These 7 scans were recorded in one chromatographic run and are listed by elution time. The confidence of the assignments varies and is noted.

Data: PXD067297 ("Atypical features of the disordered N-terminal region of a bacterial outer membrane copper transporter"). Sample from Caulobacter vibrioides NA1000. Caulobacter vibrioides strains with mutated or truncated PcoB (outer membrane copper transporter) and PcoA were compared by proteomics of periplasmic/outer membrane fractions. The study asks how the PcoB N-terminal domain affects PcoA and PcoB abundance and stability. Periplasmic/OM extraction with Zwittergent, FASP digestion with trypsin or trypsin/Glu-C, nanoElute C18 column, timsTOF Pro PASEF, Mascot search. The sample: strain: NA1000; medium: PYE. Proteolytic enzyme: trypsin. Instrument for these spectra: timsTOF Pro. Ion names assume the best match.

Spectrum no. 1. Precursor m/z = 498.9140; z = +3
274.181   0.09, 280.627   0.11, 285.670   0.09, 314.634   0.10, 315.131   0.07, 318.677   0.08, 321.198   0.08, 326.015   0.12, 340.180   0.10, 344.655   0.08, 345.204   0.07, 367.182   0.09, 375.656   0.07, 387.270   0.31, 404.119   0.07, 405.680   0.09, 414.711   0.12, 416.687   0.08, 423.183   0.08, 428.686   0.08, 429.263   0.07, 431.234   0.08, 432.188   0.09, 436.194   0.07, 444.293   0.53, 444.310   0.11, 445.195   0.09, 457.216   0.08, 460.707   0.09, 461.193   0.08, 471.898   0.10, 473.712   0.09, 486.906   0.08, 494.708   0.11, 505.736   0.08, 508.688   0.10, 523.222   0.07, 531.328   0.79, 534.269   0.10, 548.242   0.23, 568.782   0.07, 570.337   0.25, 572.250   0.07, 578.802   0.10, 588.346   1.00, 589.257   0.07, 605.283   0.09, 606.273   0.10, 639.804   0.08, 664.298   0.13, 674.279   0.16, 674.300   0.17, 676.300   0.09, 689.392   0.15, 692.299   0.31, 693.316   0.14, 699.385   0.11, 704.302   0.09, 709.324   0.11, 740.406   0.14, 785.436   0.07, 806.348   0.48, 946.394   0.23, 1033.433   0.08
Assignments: 387.270 -> y3 +LVR; 444.293 -> y4 +G; 531.328 -> y5 +S; 588.346 -> y6 +G; 689.392 -> y7 +T; 345.204 -> y7(2+); 548.242 -> b4; 692.299 -> b6 +GS; 806.348 -> b7 +N; 570.337 -> y6-H2O; 285.670 -> y6-H2O(2+); 785.436 -> y8-H2O; 674.279 -> b6-H2O; 445.195 -> b8-H2O(2+); 946.394 -> b9-H2O; 473.712 -> b9-H2O(2+); 1033.433 -> b10-H2O
Proposed sequence: FREDGSNTGSGLVR [99%]
Monoisotopic mass: 1493.7223 Da; Share of listed intensity explained: 53%; Source protein: TonB-dependent receptor (CCNA_00210, A0A0H3C4Q2); Measured neutral mass: 1493.720 Da; Order not shown by the fragments: F1-D4, G5-S6, L12-R14

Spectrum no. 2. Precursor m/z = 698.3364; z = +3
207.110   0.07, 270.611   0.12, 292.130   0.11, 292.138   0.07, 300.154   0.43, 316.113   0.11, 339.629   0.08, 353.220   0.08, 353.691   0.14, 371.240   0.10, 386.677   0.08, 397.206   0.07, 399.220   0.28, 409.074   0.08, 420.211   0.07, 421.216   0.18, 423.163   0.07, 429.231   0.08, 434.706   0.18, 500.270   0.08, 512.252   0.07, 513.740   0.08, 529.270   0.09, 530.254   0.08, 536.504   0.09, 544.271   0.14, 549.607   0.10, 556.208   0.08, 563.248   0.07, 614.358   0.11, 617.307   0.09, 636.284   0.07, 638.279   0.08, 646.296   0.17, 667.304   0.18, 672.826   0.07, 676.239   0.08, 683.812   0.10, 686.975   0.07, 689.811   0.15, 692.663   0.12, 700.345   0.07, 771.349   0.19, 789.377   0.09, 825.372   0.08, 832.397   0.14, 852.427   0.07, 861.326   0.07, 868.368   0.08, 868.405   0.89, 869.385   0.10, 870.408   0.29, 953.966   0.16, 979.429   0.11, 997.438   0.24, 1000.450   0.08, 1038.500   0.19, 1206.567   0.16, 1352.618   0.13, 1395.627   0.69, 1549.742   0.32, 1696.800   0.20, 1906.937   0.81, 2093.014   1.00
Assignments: none
Proposed sequence: none found
Measured neutral mass: 2091.987 Da

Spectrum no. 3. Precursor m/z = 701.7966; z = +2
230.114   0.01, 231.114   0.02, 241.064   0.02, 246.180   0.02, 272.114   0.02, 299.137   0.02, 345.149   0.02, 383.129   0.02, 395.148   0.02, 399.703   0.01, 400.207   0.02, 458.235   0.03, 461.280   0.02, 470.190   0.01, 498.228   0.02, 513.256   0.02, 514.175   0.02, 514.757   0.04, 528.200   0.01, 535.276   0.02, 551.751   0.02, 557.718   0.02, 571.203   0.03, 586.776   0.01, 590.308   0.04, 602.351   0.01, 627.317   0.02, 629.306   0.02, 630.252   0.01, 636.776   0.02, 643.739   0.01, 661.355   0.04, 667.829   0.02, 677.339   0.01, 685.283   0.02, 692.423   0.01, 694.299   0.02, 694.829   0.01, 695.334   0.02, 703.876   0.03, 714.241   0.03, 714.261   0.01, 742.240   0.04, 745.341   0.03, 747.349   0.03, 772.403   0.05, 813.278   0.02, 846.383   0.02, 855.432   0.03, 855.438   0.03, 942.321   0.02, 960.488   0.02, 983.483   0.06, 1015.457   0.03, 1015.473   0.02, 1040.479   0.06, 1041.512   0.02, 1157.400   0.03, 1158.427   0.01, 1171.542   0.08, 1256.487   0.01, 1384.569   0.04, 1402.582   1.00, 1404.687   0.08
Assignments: 246.180 -> y2 +VK; 590.308 -> y5 +ESQ; 661.355 -> y6 +A; 399.703 -> y7(2+) +H; 855.432 -> y8 +G; 1015.457 -> y9 +C(cam); 241.064 -> b2 +C(pyrocam)P; 742.240 -> b6; 813.278 -> b7 +A; 942.321 -> b8 +E; 1157.400 -> b10 +SQ; 1256.487 -> b11 +V; 1402.582 -> prec
Proposed sequence: C(pyrocam)PFC(cam)GHAESQVK [40%]; or other [60%]
Measured neutral mass: 1401.579 Da

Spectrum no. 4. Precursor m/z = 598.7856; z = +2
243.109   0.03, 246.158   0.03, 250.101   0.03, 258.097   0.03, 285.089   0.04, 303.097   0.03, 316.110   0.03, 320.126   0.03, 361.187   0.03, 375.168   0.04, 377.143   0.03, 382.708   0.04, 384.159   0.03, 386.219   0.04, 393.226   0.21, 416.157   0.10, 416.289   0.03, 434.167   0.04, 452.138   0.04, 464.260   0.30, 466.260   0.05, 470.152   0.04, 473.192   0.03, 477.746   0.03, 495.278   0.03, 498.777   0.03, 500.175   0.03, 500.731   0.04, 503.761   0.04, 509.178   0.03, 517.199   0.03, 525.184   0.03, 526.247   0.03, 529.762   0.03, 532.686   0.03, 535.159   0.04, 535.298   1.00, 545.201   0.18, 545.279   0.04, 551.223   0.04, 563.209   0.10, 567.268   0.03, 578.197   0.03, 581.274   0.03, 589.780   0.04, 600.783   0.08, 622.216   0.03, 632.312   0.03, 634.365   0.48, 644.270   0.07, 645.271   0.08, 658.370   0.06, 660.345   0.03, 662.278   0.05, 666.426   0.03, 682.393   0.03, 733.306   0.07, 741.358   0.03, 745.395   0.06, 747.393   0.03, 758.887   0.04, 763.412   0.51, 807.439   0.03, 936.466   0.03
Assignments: 246.158 -> y2 +AR; 393.226 -> y3 +F; 464.260 -> y4 +A; 535.298 -> y5 +A; 634.365 -> y6 +V; 763.412 -> y7 +E; 434.167 -> b4; 563.209 -> b5 +E; 662.278 -> b6 +V; 733.306 -> b7 +A; 745.395 -> y7-H2O; 936.466 -> y8-NH3; 416.157 -> b4-H2O; 545.201 -> b5-H2O; 644.270 -> b6-H2O; 589.780 -> prec-H2O(2+); 320.126 -> internal-W(kyn)E; 361.187 -> internal-AAFA; 377.143 -> internal-GW(kyn)E
Proposed sequence: EGGW(kyn)EVAAFAR [85%]; or other [15%]
Monoisotopic mass: 1195.5622 Da; Share of listed intensity explained: 68%; Source protein: TonB-dependent receptor (CCNA_02048, A0A0H3C9P0); Measured neutral mass: 1195.557 Da; Order not shown by the fragments: E1-W4, A10-R11

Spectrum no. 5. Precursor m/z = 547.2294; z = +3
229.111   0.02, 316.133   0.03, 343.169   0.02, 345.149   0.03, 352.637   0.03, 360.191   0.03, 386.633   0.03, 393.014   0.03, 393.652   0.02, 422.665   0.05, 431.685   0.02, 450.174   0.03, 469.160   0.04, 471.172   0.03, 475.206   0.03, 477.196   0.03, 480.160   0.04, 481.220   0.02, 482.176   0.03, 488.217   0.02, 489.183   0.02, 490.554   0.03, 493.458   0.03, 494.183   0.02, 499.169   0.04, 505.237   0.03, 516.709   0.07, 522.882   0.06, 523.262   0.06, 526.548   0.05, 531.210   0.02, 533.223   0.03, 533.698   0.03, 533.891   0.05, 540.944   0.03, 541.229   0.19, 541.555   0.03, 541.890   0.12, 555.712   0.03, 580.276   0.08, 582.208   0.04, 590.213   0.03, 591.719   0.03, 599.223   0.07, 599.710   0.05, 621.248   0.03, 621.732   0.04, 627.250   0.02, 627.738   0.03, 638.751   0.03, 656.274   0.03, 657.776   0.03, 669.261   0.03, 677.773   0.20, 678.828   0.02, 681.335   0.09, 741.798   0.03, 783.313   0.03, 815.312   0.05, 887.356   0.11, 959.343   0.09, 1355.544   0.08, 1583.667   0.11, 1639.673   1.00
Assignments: 523.262 -> y4; 580.276 -> y5 +G; 681.335 -> y6 +T; 482.176 -> y8(2+) +E(ca)D; 555.712 -> y9(2+) +F; 677.773 -> y11(2+) +LM; 959.343 -> b8; 343.169 -> y3-NH3; 669.261 -> y11-NH3(2+); 783.313 -> y13-NH3(2+); 541.229 -> prec-H2O(3+); 541.555 -> prec-NH3(3+); 1639.673 -> prec
Proposed sequence: GDILMFEDTGYQGR + a calcium ion in place of two protons (+37.947 Da) (site open) [40%]; or other [60%]
Measured neutral mass: 1638.666 Da

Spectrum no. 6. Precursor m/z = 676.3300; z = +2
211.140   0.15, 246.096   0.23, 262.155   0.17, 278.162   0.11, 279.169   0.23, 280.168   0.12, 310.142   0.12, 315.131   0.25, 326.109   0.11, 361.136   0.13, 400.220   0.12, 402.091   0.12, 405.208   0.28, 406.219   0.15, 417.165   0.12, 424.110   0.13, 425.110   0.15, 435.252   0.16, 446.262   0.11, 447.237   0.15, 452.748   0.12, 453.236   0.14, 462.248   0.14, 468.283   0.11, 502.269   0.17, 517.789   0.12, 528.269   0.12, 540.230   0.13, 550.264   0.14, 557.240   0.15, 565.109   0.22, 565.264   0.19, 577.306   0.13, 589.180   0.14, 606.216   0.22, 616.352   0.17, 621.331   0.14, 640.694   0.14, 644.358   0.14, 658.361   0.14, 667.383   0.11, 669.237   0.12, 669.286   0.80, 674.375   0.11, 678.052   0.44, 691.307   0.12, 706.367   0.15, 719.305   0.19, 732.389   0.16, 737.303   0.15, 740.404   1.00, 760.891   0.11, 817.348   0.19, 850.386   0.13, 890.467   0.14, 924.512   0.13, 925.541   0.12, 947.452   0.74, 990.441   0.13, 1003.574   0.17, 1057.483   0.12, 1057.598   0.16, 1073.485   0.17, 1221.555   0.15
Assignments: 279.169 -> y2 +FI; 565.264 -> y5 +NGD; 737.303 -> y7 +GD; 850.386 -> y8 +I; 947.452 -> y9 +P; 405.208 -> b3 +IYQ; 502.269 -> b4 +P; 1073.485 -> b10; 719.305 -> y7-H2O; 1057.483 -> y10-H2O; 1221.555 -> y11-NH3
Proposed sequence: IYQPIGDNGDFI [70%]; or other [30%]
Measured neutral mass: 1350.645 Da

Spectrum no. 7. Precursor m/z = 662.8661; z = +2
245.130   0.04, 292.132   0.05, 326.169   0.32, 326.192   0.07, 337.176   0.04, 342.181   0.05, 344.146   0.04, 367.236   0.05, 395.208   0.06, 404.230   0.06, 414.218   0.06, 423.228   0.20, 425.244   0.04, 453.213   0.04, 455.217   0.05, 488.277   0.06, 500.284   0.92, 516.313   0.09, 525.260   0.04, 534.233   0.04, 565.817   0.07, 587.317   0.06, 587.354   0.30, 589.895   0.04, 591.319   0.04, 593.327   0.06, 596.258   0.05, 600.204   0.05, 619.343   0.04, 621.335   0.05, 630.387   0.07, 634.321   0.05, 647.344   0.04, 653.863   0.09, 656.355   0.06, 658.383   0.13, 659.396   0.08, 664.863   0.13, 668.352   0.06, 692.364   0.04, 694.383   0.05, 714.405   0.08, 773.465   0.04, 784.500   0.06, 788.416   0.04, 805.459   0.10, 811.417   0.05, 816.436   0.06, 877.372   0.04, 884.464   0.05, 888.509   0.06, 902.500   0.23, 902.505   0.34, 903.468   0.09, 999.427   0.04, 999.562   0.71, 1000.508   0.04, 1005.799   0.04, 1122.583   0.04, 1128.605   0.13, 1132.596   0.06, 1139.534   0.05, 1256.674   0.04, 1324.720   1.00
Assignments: 516.313 -> y4; 587.354 -> y5 +A; 658.383 -> y6 +A; 805.459 -> y7 +F; 902.505 -> y8 +P; 999.562 -> y9 +P; 500.284 -> y9(2+); 1128.605 -> y10 +E; 326.169 -> b3 +PVE; 423.228 -> b4 +P; 788.416 -> y7-NH3; 1132.596 -> b11-H2O; 653.863 -> prec-H2O(2+); 1324.720 -> prec; 245.130 -> internal-PF; 342.181 -> internal-PPF
Proposed sequence: PVEPPFAAILDR [99%]
Monoisotopic mass: 1323.7187 Da; Share of listed intensity explained: 62%; Source protein: histidine kinase (phoR, A0A0H3C6G0); Measured neutral mass: 1323.718 Da; Order not shown by the fragments: P1-V2, I9-R12